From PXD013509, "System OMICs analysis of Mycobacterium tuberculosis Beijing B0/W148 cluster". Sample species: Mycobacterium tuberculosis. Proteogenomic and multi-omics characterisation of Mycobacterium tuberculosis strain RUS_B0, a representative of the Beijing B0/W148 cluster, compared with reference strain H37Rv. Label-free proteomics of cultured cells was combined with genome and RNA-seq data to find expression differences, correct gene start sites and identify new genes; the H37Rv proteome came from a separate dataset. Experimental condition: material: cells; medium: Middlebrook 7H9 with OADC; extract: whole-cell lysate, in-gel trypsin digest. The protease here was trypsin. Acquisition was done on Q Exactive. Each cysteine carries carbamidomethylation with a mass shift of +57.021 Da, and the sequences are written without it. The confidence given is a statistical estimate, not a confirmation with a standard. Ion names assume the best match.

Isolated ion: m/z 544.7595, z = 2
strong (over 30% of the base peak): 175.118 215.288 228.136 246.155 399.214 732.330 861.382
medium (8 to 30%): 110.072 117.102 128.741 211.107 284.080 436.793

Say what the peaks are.
immonium H 110.072
y(1) 175.118
b(2)-NH3 211.107
b(2) 228.136
y(3) 399.214
y(6) 732.330
y(7) 861.382

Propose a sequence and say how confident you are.
VQEAFDHSR, 99%